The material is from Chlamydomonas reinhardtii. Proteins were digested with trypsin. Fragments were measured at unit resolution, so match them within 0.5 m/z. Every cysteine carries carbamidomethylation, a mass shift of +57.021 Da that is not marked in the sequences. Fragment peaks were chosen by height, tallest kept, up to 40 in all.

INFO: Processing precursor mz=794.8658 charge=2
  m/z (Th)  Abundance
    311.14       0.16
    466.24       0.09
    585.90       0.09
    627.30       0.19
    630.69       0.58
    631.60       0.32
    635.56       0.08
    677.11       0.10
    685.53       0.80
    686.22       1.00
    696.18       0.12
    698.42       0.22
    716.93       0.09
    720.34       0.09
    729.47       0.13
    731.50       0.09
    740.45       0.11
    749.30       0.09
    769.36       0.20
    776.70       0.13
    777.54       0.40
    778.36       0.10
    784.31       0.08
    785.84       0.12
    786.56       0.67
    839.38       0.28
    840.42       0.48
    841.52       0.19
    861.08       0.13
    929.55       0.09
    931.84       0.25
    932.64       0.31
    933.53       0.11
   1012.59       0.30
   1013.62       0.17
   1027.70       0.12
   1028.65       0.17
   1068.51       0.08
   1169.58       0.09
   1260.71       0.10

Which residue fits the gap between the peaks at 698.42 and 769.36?
Observed difference: 70.94. Matching residue: alanine (A). Residue mass: 71.04.

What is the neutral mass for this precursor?
Take the m/z, subtract 1.00728, multiply what remains by 2, and you get 1587.717 Da.

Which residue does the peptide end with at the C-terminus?
R (arginine).

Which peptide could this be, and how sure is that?
MSTSGLGDAAASHLDR
Probability correct: 99%

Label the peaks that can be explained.
627.30 (y5), 698.42 (y6), 769.36 (y7), 840.42 (y8), 1012.59 (y10), 635.56 (y13 2+), 686.22 (y14 2+), 729.47 (y15 2+), 749.30 (b8), 720.34 (y15-H2O 2+), 785.84 (parent-H2O 2+), 841.52 (y8 isotope), 1013.62 (y10 isotope)

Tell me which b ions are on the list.
b8.

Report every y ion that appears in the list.
y5, y6, y7, y8, y10, y13, y14 and y15.

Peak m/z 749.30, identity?
At m/z 749.30: b8, corresponding to the first 8 residues (MSTSGLGD), charge 1+.